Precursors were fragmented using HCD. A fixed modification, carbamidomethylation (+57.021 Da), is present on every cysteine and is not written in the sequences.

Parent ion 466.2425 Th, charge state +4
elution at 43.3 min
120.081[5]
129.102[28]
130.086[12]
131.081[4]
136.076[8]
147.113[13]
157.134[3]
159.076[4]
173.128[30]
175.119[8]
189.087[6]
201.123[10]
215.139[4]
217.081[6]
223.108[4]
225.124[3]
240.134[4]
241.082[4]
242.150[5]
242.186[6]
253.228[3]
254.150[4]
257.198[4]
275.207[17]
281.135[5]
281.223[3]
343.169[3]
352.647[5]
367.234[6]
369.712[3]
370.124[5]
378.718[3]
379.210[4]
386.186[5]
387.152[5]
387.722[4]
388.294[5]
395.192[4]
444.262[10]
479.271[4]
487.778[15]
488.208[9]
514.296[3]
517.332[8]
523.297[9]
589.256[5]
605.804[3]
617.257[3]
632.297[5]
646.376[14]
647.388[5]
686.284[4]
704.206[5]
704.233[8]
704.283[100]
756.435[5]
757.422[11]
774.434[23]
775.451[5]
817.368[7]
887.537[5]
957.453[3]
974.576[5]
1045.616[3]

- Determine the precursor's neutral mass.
  The value is 1860.941 Da, the product of (m/z − 1.00728) and 4.

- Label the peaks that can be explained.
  [(147.11, "y1"), (275.21, "y2"), (388.29, "y3"), (517.33, "y4"), (646.38, "y5"), (774.43, "y6"), (387.72, "y6²⁺"), (444.26, "y7²⁺"), (487.78, "y8²⁺"), (523.30, "y9²⁺"), (217.08, "b2"), (488.21, "b4"), (589.26, "b5"), (704.28, "b6"), (352.65, "b6²⁺"), (817.37, "b7"), (129.10, "y1-H2O"), (130.09, "y1-NH3"), (257.20, "y2-H2O"), (378.72, "y6-H2O²⁺"), (379.21, "y6-NH3²⁺"), (514.30, "y9-H2O²⁺"), (189.09, "a2"), (131.08, "internal AS-CO"), (159.08, "internal AS"), (173.13, "internal SL-CO"), (201.12, "internal SL"), (242.15, "internal LQ"), (242.19, "internal LK"), (387.15, "internal QEE")]

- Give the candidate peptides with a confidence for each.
    SERDTDIASLQEELKK (prob. 99%)

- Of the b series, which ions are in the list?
  b2, b4, b5, b6 and b7.

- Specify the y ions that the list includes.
  y1, y2, y3, y4, y5, y6, y7, y8 and y9.

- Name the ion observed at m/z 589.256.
  m/z 589.256 corresponds to b5, i.e. the first 5 residues (SERDT), charge 1+.